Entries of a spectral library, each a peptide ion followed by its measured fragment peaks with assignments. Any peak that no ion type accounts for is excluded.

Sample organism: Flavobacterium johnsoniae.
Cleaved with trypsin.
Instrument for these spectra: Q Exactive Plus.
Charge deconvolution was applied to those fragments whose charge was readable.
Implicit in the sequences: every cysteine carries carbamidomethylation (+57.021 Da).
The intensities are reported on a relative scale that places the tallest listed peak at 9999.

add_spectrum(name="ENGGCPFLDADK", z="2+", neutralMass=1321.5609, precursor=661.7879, masses=np.array([120.081, 129.102, 130.086, 133.043, 147.113, 226.082, 244.093, 245.128, 262.141, 283.105, 333.177, 340.124, 448.205, 473.239, 544.269, 561.285, 659.303, 708.354, 805.407]), heights=np.array([913, 1653, 539, 1754, 1583, 2136, 512, 816, 711, 496, 751, 1701, 1846, 910, 654, 1184, 1499, 613, 9999]), annotation=["immonium F", "y1-H2O", "y1-NH3", "immonium C(cam)", "y1", "b2-H2O", "b2", "int PF", "y2", "b3-H2O", "y3", "b4-H2O", "y4", "int PFLD", "y5-NH3", "y5", "int PFLDAD", "y6", "y7"])
Confidence: 99%

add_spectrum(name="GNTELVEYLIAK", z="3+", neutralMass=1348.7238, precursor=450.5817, masses=np.array([102.055, 136.075, 147.112, 155.045, 172.071, 218.149, 331.233, 444.317, 607.382, 736.422]), heights=np.array([4678, 9999, 4370, 3604, 1710, 7313, 6167, 5077, 3530, 3640]), annotation=["immonium E", "immonium Y", "y1", "b2-NH3", "b2", "y2", "y3", "y4", "y5", "y6"])
Confidence: 99%